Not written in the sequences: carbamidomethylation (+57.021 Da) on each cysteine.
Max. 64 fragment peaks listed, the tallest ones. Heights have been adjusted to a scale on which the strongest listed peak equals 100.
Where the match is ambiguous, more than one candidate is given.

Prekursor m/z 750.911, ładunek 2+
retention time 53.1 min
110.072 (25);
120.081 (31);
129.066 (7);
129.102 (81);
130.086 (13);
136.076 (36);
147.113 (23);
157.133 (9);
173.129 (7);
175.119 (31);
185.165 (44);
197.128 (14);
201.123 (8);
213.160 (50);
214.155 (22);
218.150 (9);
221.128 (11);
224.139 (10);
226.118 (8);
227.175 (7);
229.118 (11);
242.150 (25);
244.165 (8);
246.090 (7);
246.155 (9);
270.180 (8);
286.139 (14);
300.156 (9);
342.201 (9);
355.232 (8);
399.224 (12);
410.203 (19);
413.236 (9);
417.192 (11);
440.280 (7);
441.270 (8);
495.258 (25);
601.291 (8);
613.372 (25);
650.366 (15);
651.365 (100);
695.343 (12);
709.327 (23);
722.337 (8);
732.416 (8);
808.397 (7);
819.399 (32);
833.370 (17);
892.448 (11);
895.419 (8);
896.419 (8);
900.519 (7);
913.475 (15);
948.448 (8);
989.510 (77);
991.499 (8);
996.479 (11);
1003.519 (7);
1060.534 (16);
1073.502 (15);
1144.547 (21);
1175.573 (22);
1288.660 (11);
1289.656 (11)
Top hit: VLLDAPCTGTGVVAK
Match probability: 0.99
PTMs: only the fixed ones
Chemical formula: C65H113N17O21S
Explained intensity: 41%
Bond coverage: 8 of 14
From protein: SAM-dependent MTase RsmB/NOP-type domain-containing protein (A0A7M7G9R1)
Taxon: Nasonia vitripennis
Order taken from the database: V1-L2, T8-V13
Annotation: {"y1 +K": 147.113, "y2 +A": 218.150, "y8": 732.416, "y9 +C": 892.448, "y10 +P": 989.510, "y10++": 495.258, "y11 +A": 1060.534, "y12 +D": 1175.573, "y13 +L": 1288.660, "b2 +VL": 213.160, "b4 +LD": 441.270, "y1-H2O": 129.102, "y1-NH3": 130.086, "y2-NH3": 201.123, "y7-H2O": 613.372, "a2": 185.165, "int(VVA)": 270.180, "int(LDA)": 300.156, "int(LLD)": 342.201, "int(LLDA)": 413.236, "y13 13C": 1289.656}

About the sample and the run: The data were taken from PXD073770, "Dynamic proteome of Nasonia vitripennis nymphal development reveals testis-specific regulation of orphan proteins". The specimen is from Nasonia vitripennis. The protein sample was treated with trypsin for digestion. MS/MS acquired on Q Exactive HF.